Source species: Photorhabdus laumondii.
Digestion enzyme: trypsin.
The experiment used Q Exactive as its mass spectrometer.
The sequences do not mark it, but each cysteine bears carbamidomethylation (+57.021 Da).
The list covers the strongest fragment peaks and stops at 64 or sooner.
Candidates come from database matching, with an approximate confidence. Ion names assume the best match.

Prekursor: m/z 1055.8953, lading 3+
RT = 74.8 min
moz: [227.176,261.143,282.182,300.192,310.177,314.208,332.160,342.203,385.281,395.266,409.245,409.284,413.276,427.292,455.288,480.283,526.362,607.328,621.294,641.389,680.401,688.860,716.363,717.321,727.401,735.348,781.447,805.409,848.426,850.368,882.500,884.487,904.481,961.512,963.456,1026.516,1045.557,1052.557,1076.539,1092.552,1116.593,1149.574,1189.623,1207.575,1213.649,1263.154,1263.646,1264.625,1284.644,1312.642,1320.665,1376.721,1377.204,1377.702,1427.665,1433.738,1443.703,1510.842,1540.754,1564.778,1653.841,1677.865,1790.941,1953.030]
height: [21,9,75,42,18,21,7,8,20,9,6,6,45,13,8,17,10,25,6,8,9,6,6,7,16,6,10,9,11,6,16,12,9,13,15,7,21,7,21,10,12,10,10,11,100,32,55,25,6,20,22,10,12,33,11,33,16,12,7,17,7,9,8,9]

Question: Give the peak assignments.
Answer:
mz,ion
310.177,y2
409.245,y3
480.283,y4
680.401,y6
781.447,y7
882.500,y8
1045.557,y9
1116.593,y10
1213.649,y11
607.328,y11^2+
1376.721,y12
688.860,y12^2+
1433.738,y13
1564.778,y14
1677.865,y15
1790.941,y16
1263.154,y23^2+
1320.665,y24^2+
1377.204,y25^2+
300.192,b3
413.276,b4
526.362,b5
641.389,b6
1953.030,b18
1149.574,y21-17^2+
282.182,b3-18
395.266,b4-18
1052.557,b20-17^2+
385.281,a4
314.208,SLL internal
332.160,YPA internal
342.203,LID internal
427.292,SLLI internal
621.294,PIDGTH internal
1263.646,y23^2+ 13C
1377.702,y25^2+ 13C

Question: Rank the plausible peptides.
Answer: VSLLIDPIDGTHNLLMGYPAYTTSIAVYK
Estimated confidence: high, 99%
Apparently also in the isolation window: ILVESGQPVEFDEPLVVIE (2+), giving b2 227.176, y2 261.143, b4 455.288, b7 727.401, b13 1443.703, b14 1540.754, b15 1653.841